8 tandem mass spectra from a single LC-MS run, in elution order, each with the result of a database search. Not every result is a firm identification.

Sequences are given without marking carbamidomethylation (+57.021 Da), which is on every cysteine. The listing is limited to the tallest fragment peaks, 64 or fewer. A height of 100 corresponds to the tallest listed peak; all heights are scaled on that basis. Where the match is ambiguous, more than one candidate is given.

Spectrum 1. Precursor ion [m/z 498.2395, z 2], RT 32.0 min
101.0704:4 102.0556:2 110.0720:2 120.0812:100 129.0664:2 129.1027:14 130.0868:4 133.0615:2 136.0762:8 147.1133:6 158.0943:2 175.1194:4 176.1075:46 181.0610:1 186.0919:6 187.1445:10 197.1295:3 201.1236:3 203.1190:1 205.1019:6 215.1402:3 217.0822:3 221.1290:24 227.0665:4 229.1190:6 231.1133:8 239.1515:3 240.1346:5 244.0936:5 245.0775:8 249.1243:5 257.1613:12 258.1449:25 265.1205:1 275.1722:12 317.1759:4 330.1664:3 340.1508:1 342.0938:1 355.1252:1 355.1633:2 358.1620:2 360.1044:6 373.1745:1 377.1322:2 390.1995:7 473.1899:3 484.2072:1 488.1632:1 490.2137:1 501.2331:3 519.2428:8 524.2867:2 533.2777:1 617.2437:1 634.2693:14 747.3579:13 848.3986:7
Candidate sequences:
- FTLDEDQK	almost certain
Interpreted peaks: 101.07 -> imm. Q | 102.06 -> imm. E | 120.08 -> imm. F | 129.10 -> y1-H2O | 130.09 -> y1-NH3 | 147.11 -> y1 | 187.14 -> TL-CO internal | 197.13 -> TL-H2O internal | 201.12 -> LD-CO internal | 215.14 -> TL internal | 217.08 -> DE-CO internal | 221.13 -> a2 | 227.07 -> DE-H2O internal | 229.12 -> LD internal | 231.11 -> b2-H2O | 244.09 -> DQ internal | 245.08 -> DE internal | 249.12 -> b2 | 257.16 -> y2-H2O | 258.14 -> y2-NH3 | 275.17 -> y2 | 330.17 -> TLD internal | 340.15 -> LDE-H2O internal | 342.09 -> DED-H2O internal | 358.16 -> LDE internal | 360.10 -> DED internal | 373.17 -> y3-NH3 | 390.20 -> y3 | 473.19 -> LDED internal | 488.16 -> DEDQ internal | 501.23 -> y4-H2O | 519.24 -> y4 | 617.24 -> y5-NH3 | 634.27 -> y5 | 747.36 -> y6 | 848.40 -> y7

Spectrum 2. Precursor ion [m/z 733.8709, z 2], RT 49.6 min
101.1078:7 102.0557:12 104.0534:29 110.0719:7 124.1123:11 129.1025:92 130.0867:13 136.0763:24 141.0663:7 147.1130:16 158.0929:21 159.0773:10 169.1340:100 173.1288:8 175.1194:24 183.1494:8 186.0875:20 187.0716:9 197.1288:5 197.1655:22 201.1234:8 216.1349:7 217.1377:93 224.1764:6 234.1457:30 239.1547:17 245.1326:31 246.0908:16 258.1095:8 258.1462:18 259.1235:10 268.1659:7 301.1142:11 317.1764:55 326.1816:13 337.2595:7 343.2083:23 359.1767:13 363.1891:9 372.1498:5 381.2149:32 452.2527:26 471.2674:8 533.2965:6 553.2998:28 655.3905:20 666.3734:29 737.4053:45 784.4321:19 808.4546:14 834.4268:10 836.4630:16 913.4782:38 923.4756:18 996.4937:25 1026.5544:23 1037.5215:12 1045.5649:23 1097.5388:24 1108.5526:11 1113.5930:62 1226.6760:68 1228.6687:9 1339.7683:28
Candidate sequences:
- IMNANDAALTAFSK	almost certain
Interpreted peaks: 101.11 -> imm. K | 104.05 -> imm. M | 129.10 -> y1-H2O | 130.09 -> y1-NH3 | 147.11 -> y1 | 216.13 -> y2-H2O | 217.14 -> a2 | 234.15 -> y2 | 245.13 -> b2 | 258.11 -> DAA internal | 301.11 -> AND internal | 359.18 -> b3 | 372.15 -> ANDA internal | 381.21 -> y3 | 452.25 -> y4 | 553.30 -> y5 | 666.37 -> y6 | 737.41 -> y7 | 808.45 -> y8 | 923.48 -> y9 | 1037.52 -> y10 | 1108.55 -> y11
Probable co-eluting peptide: KLLSLEEALQPAR [z=2] - 175.12 -> y1 | 343.21 -> y3 | 471.27 -> y4 | 655.39 -> y6 | 784.43 -> y7 | 913.48 -> y8 | 1026.55 -> y9 | 1113.59 -> y10 | 1226.68 -> y11 | 1339.77 -> y12

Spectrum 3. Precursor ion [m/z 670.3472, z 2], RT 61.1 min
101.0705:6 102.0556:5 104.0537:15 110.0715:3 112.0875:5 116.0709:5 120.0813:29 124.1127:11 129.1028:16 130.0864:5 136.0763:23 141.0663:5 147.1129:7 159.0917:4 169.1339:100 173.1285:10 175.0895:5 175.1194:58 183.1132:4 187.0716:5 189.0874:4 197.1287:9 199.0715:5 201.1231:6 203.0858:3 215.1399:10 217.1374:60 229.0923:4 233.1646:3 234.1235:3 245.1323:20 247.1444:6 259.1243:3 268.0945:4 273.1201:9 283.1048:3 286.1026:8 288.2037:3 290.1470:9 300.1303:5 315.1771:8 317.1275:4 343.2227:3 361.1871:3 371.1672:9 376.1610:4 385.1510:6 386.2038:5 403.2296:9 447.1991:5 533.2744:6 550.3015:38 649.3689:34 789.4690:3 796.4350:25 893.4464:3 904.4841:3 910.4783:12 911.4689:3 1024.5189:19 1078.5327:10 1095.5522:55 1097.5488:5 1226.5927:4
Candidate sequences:
- LMANNFVFLDR	almost certain
Interpreted peaks: 104.05 -> imm. M | 112.09 -> imm. R-NH3 | 120.08 -> imm. F | 175.09 -> MA-CO internal | 175.12 -> y1 | 203.09 -> MA internal | 217.14 -> a2 | 229.09 -> NN internal | 245.13 -> b2 | 247.14 -> FV internal | 273.12 -> y2-NH3 | 290.15 -> y2 | 300.13 -> ANN internal | 317.13 -> MAN internal | 361.19 -> NFV internal | 376.16 -> NNF internal | 386.20 -> y3-NH3 | 403.23 -> y3 | 447.20 -> ANNF internal | 533.27 -> y4-NH3 | 550.30 -> y4 | 649.37 -> y5 | 796.44 -> y6 | 893.45 -> y7-NH3 | 910.48 -> y7 | 1024.52 -> y8 | 1078.53 -> y9-NH3 | 1095.55 -> y9 | 1226.59 -> y10

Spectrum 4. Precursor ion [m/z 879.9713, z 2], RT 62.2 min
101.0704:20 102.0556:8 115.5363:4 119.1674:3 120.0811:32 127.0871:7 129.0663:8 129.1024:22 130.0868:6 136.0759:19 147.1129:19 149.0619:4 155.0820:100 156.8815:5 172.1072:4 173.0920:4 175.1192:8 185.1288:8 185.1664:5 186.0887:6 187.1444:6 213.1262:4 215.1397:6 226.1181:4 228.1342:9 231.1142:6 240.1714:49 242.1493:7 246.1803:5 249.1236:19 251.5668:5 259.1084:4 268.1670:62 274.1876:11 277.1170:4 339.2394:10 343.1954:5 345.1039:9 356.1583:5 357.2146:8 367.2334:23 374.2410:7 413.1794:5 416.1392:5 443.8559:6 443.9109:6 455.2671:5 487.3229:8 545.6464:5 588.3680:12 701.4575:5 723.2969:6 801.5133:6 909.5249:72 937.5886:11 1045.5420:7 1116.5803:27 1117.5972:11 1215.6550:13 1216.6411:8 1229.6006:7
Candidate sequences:
- EFPGIVANDDITLQVK	almost certain
Interpreted peaks: 101.07 -> imm. Q | 102.06 -> a1 | 120.08 -> imm. F | 129.10 -> y1-H2O | 130.09 -> y1-NH3 | 147.11 -> y1 | 246.18 -> y2 | 249.12 -> a2 | 259.11 -> b2-H2O | 268.17 -> PGI internal | 277.12 -> b2 | 343.20 -> TLQ internal | 345.10 -> NDD internal | 356.16 -> b3-H2O | 357.21 -> y3-NH3 | 367.23 -> PGIV internal | 374.24 -> y3 | 413.18 -> b4-H2O | 416.14 -> ANDD internal | 487.32 -> y4 | 588.37 -> y5 | 701.46 -> y6 | 1045.54 -> y9 | 1116.58 -> y10 | 1215.66 -> y11

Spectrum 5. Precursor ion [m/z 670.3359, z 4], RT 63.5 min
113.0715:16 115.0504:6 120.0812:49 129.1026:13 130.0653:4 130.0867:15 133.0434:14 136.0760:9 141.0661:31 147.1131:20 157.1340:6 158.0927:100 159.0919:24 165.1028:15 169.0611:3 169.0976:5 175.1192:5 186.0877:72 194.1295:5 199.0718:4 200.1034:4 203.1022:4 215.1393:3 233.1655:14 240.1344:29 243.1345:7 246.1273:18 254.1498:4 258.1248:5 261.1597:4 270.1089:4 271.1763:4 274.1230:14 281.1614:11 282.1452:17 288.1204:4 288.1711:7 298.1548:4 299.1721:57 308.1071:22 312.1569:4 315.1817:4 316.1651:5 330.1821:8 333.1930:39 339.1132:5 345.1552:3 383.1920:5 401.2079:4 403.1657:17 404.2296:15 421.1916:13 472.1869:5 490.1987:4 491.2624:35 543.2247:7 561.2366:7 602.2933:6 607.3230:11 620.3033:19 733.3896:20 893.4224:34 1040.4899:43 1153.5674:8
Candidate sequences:
- AQAYKEWDENILEEAPAIPTAYR	about even
- QAYKLGAKDIIYDFSDDDMILSR picked at isotope +1	less likely
The fragments do not clearly separate these candidates.
Interpreted peaks (top candidate): 136.08 -> imm. Y | 158.09 -> y1-NH3 | 159.09 -> imm. W | 175.12 -> y1 | 200.10 -> b2 | 607.32 -> y5

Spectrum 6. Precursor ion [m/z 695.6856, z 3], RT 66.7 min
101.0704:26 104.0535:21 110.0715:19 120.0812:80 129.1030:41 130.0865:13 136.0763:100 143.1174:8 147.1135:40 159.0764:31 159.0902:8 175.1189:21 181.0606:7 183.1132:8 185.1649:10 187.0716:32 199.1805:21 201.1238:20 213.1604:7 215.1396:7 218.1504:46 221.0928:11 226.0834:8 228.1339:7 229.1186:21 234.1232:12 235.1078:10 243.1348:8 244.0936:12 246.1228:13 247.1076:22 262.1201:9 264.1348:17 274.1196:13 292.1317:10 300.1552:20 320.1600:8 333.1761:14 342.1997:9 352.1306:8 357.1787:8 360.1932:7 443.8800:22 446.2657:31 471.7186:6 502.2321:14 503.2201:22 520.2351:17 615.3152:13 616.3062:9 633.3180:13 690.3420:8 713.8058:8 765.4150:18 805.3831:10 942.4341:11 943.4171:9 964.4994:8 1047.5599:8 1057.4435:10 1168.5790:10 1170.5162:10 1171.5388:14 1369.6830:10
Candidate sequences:
- QYIDLINNQSMGYVIDAK	highly likely
Interpreted peaks: 101.07 -> a1 | 104.05 -> imm. M | 129.10 -> y1-H2O | 130.09 -> y1-NH3 | 136.08 -> imm. Y | 147.11 -> y1 | 159.08 -> DA-CO internal | 185.16 -> VI-CO internal | 187.07 -> DA internal | 201.12 -> y2-NH3 | 213.16 -> VI internal | 218.15 -> y2 | 221.09 -> GY internal | 228.13 -> IN internal | 229.12 -> ID internal | 264.13 -> a2 | 274.12 -> b2-H2O | 292.13 -> b2 | 300.16 -> IDA internal | 320.16 -> GYV internal | 333.18 -> y3 | 352.13 -> MGY internal | 446.27 -> y4 | 502.23 -> b4-H2O | 503.22 -> b4-NH3 | 520.24 -> b4 | 615.32 -> b5-H2O | 616.31 -> b5-NH3 | 633.32 -> b5 | 765.42 -> y7

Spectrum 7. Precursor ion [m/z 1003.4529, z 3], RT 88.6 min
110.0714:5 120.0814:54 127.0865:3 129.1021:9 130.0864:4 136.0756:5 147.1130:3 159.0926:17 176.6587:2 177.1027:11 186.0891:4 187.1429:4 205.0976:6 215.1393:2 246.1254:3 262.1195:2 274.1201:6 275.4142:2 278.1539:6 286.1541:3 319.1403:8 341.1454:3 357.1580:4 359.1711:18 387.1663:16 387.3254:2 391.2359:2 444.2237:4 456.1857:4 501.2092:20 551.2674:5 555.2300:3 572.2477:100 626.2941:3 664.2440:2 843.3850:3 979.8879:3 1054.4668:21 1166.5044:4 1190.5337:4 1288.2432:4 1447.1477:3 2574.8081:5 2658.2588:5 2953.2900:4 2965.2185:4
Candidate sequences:
- (pyro)-QAGFNAVVWSTLDDMAHQPNEYCIMK	highly likely
Interpreted peaks: 110.07 -> imm. H | 120.08 -> imm. F | 129.10 -> y1-H2O | 130.09 -> y1-NH3 | 136.08 -> imm. Y | 147.11 -> y1 | 159.09 -> imm. W | 177.10 -> GF-CO internal | 186.09 -> NA internal | 187.14 -> TL-CO internal | 205.10 -> GF internal | 215.14 -> TL internal | 246.13 -> WS-CO internal | 262.12 -> FN internal | 274.12 -> WS internal | 278.15 -> y2 | 286.15 -> VW internal | 319.14 -> GFN internal | 341.15 -> PNE internal | 359.17 -> a4 | 387.17 -> b4 | 391.24 -> y3 | 501.21 -> b5 | 551.27 -> y4 | 572.25 -> b6 | 664.24 -> PNEYC internal | 843.39 -> y6 | 1054.47 -> y8

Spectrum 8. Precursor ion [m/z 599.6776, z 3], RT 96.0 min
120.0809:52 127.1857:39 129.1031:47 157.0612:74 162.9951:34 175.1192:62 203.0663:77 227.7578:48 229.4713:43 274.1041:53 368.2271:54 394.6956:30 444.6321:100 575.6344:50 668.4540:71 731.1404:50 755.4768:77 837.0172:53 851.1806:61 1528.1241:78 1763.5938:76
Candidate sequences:
- SDAVESVVAALSAIVPIR	highly likely
Interpreted peaks: 175.12 -> y1 | 203.07 -> b2 | 274.10 -> b3 | 368.23 -> y3-NH3 | 755.48 -> y7

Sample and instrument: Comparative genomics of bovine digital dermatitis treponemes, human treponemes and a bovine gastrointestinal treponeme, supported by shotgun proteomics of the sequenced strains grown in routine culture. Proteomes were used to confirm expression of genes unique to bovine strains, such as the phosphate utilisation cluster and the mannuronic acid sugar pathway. Sample conditions: material: cell pellet. The protease here was trypsin. Instrument for these spectra: Q Exactive.